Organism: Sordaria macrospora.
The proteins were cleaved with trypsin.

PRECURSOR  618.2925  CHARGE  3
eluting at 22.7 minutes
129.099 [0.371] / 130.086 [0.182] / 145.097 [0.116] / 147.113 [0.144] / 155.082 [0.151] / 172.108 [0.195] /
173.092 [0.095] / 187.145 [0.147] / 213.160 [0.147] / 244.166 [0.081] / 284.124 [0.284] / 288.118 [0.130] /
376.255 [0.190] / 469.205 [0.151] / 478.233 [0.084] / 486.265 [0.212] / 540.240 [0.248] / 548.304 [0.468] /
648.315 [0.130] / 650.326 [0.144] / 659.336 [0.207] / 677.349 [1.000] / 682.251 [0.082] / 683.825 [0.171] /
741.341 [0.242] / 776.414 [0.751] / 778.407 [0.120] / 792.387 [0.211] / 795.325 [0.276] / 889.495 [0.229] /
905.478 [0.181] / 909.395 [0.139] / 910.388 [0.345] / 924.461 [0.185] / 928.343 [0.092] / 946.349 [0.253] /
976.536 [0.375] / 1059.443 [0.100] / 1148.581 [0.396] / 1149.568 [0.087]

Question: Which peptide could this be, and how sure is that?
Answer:
- QATADAM(+15.99)GDSLVEGDKTK | 0.99

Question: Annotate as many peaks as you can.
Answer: y1-NH3 = 130.09, int AT-CO = 145.10, y1 = 147.11, int AT-H2O = 155.08, a2 = 172.11, int AT = 173.09, int LV = 213.16, b3-NH3 = 284.12, int TAD = 288.12, y3 = 376.26, b5-H2O = 469.21, b6-H2O = 540.24, y5 = 548.30, y12²⁺ = 648.32, y6-H2O = 659.34, y6 = 677.35, y13²⁺ = 683.83, y14²⁺ = 741.34, y7 = 776.41, y8 = 889.50, b10-H2O = 946.35, y9 = 976.54, b11-H2O = 1059.44, y11 = 1148.58

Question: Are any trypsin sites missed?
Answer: Yes: after K16 (1 in all).

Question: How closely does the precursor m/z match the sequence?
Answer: +2.0 ppm, based on a calculated m/z of 618.2913.